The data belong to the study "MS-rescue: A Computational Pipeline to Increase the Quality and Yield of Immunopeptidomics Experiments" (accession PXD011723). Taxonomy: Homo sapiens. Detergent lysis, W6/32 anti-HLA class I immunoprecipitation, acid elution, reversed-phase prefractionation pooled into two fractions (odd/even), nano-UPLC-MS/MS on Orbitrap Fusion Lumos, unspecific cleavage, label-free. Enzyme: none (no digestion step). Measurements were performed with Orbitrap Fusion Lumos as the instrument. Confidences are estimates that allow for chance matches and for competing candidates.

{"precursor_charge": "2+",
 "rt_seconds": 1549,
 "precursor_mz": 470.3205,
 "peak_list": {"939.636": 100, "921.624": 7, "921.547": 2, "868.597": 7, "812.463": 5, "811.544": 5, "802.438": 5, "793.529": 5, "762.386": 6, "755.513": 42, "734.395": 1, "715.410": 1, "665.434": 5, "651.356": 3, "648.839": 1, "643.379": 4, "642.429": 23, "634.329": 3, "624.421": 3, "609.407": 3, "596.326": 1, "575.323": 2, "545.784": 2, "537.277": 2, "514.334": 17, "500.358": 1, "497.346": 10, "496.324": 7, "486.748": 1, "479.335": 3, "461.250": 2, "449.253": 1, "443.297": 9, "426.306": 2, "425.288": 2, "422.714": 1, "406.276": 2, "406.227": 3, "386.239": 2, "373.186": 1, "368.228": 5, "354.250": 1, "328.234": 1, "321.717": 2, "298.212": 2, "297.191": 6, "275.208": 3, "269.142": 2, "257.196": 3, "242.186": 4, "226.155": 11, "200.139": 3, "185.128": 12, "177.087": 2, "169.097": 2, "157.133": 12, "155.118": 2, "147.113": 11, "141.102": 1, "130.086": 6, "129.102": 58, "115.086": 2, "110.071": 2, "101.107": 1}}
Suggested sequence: ALLKAPAKK (confidence 0.99)
Mods: none | Molecular formula: C44H82N12O10 | Theoretical neutral mass: 938.6277 Da | Precursor error: -1.3 ppm | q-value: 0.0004 | Source protein: Leydig cell tumor 10 kDa protein homolog (C19orf53, Q9UNZ5)
Interpreted peaks: 101.107: imm. K, 129.102: y1-H2O+, 130.086: y1-NH3+, 147.113: y1+, 157.133: a2+, 185.128: b2+, 257.196: y2-H2O+, 275.208: y2+, 297.191: KAP internal, 298.212: b3+, 321.717: y6++, 328.234: y3-H2O+, 368.228: KAPA internal, 425.288: y4-H2O+, 426.306: b4+, 443.297: y4+, 479.335: b5-H2O+, 497.346: b5+, 514.334: y5+, 642.429: y6+, 665.434: b7+, 755.513: y7+, 793.529: b8+, 868.597: y8+, 939.636: prec+